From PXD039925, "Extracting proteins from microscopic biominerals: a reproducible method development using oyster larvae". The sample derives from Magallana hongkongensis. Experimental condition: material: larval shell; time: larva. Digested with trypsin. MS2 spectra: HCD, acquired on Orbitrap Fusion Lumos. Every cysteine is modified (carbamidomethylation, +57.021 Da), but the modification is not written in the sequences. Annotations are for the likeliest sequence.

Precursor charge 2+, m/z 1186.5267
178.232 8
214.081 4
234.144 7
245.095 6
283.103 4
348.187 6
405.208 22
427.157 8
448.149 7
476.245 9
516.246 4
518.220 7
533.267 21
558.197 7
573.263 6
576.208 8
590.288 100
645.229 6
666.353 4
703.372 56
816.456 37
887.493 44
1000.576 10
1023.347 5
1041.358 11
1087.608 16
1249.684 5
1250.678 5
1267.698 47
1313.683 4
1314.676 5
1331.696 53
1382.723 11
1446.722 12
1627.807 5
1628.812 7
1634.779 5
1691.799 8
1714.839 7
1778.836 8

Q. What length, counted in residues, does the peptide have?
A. A total of 26 residues.

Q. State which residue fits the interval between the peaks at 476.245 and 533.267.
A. Here the gap is 57.022, a match for glycine (G) with its residue mass of 57.021.

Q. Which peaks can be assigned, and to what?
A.
- 234.14: y2 +SK
- 348.19: y3 +N
- 405.21: y4 +G
- 476.25: y5 +A
- 533.27: y6 +G
- 590.29: y7 +G
- 703.37: y8 +L
- 816.46: y9 +L
- 887.49: y10 +A
- 1000.58: y11 +L
- 1087.61: y12 +S
- 1331.70: y14 +PM[Oxidation]
- 666.35: y14++
- 1446.72: y15 +D
- 1634.78: y17 +GM
- 1691.80: y18 +G
- 1778.84: y19 +S
- 1041.36: b12
- 573.26: y7-NH3
- 1267.70: y14-CH4SO
- 1313.68: y14-H2O
- 1314.68: y14-NH3
- 1382.72: y15-CH4SO
- 1627.81: y18-CH4SO
- 1714.84: y19-CH4SO
- 576.21: b7-H2O
- 1023.35: b12-H2O
- 245.10: int PM[Oxidation]
- 516.25: int PM[Oxidation]SLA
- 1628.81: y18-CH4SO isotope

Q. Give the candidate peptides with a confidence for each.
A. GSASSGM[Oxidation]SGGMDPM[Oxidation]SLALLGGAGNSK, probability 0.98

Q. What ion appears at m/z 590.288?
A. The m/z 590.288 peak is y7, meaning the last 7 residues (GGAGNSK), charge 1+.

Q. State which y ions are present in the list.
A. y2, y3, y4, y5, y6, y7, y8, y9, y10, y11, y12, y14, y15, y17, y18 and y19.

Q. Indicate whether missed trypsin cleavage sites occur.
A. Count: 0.